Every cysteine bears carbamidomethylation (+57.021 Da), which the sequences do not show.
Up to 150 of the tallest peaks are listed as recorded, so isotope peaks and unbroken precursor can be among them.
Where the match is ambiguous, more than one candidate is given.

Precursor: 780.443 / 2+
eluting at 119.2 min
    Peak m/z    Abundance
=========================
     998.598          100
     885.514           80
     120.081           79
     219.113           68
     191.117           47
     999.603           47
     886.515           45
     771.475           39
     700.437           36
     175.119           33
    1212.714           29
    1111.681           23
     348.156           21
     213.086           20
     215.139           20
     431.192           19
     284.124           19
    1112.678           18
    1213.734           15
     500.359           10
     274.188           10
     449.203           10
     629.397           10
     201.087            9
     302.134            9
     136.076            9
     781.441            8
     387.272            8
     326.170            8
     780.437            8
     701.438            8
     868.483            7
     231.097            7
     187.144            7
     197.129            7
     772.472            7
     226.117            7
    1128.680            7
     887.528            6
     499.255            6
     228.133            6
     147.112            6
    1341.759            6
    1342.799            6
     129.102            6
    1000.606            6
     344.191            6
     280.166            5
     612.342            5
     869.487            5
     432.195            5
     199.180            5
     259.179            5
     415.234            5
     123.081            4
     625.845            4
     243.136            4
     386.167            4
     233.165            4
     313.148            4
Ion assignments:
175.119 y1
274.188 y2
387.272 y3
500.359 y4
629.397 y5
700.437 y6
771.475 y7
885.514 y8
998.598 y9
1111.681 y10
219.113 b2
348.156 b3
449.203 b4
868.483 y8-NH3
431.192 b4-H2O
191.117 a2
780.437 precursor²⁺
187.144 int(TL-CO)
197.129 int(TL-H2O)
201.087 int(AE)
213.086 int(ET-H2O)
215.139 int(TL)
228.133 int(LN)
231.097 int(ET)
243.136 int(EL)
284.124 int(AET-H2O)
302.134 int(AET)
386.167 int(NAAE)
120.081 immonium F
432.195 b4-H2O iso1
701.438 y6 iso1
772.472 y7 iso1
869.487 y8-NH3 iso1
886.515 y8 iso1
887.528 y8 iso2
999.603 y9 iso1
1000.606 y9 iso2
1112.678 y10 iso1
Plausible peptides:
1. FAETLLNAAELIVR, very high, 99%
Mods: none; Chemical formula: C71H118N18O21; Monoisotopic mass: 1558.8719 Da; Bond coverage: 12 of 13; Measured neutral mass: 1558.871 Da; Residues whose order the peaks leave open: F1-A2

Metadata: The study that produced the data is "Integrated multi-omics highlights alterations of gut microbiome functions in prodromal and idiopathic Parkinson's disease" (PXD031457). Proteolysis was carried out with trypsin. Acquisition was done on Q Exactive HF.